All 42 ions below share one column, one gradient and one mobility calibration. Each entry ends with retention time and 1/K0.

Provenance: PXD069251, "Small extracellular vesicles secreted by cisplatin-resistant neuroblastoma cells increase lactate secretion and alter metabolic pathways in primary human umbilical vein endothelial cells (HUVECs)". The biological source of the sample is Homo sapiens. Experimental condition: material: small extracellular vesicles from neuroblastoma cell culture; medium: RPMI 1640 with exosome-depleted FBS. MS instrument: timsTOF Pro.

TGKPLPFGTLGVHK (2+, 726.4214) RT 22.7 min; 1/K0 = 1.022
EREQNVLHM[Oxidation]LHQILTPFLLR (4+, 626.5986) RT 48.7 min; 1/K0 = 0.948
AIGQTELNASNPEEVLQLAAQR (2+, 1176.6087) RT 44.5 min; 1/K0 = 1.279
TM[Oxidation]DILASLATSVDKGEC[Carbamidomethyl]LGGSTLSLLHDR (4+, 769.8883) RT 51.6 min; 1/K0 = 1.068
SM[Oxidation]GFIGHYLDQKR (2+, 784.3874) RT 21.2 min; 1/K0 = 1.067
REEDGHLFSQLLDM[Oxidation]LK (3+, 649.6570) RT 43.5 min; 1/K0 = 0.868
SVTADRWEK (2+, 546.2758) RT 11.1 min; 1/K0 = 0.876
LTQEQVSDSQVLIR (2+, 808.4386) RT 27.3 min; 1/K0 = 1.056
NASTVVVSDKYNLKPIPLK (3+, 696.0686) RT 28.9 min; 1/K0 = 1.033
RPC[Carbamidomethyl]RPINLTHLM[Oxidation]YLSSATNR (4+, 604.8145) RT 24.5 min; 1/K0 = 0.929
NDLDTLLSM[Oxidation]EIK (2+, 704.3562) RT 42.3 min; 1/K0 = 0.989
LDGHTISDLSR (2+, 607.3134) RT 19.1 min; 1/K0 = 0.928
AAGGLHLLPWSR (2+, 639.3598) RT 35.9 min; 1/K0 = 0.955
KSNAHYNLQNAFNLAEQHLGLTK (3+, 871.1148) RT 37.8 min; 1/K0 = 1.068
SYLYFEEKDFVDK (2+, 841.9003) RT 34.2 min; 1/K0 = 1.105
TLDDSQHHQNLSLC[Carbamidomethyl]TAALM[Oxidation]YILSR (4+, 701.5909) RT 47.1 min; 1/K0 = 0.977
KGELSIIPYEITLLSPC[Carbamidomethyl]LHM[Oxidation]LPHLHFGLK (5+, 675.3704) RT 53.9 min; 1/K0 = 0.952
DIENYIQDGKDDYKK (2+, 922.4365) RT 21.8 min; 1/K0 = 1.101
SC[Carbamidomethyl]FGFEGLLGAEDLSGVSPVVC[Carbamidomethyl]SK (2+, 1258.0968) RT 53.2 min; 1/K0 = 1.316
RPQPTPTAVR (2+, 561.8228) RT 9.5 min; 1/K0 = 0.924
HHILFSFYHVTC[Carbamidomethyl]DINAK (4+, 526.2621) RT 31.2 min; 1/K0 = 0.851
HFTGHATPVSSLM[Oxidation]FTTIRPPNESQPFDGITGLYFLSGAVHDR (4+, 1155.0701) RT 48.8 min; 1/K0 = 1.281
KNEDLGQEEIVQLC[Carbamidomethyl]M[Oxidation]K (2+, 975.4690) RT 27.0 min; 1/K0 = 1.133
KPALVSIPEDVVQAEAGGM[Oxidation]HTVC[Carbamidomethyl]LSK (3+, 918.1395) RT 37.4 min; 1/K0 = 1.123
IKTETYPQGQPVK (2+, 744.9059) RT 12.3 min; 1/K0 = 1.005
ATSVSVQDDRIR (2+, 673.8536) RT 13.8 min; 1/K0 = 0.994
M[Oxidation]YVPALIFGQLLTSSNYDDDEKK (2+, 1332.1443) RT 52.9 min; 1/K0 = 1.387
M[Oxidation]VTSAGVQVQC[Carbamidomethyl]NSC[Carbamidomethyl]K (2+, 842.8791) RT 13.5 min; 1/K0 = 1.046
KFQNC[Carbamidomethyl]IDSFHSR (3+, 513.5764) RT 14.7 min; 1/K0 = 0.786
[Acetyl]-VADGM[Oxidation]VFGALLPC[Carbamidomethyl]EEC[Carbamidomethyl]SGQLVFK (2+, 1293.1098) RT 55.3 min; 1/K0 = 1.323
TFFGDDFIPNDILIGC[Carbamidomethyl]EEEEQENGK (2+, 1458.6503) RT 54.7 min; 1/K0 = 1.372
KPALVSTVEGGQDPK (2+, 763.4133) RT 16.2 min; 1/K0 = 1.019
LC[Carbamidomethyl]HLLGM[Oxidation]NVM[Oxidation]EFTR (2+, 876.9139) RT 28.6 min; 1/K0 = 1.092
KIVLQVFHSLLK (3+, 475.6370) RT 35.3 min; 1/K0 = 0.804
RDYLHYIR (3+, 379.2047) RT 18.0 min; 1/K0 = 0.734
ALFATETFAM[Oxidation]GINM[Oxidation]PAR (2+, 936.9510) RT 38.5 min; 1/K0 = 1.133
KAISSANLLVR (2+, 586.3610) RT 19.6 min; 1/K0 = 0.936
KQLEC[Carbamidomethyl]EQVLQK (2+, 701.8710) RT 13.4 min; 1/K0 = 0.973
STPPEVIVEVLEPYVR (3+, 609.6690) RT 57.0 min; 1/K0 = 0.913
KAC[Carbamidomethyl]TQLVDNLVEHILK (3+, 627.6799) RT 42.5 min; 1/K0 = 0.895
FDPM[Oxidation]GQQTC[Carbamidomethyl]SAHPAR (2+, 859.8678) RT 10.6 min; 1/K0 = 1.057
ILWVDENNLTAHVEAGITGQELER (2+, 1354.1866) RT 46.3 min; 1/K0 = 1.366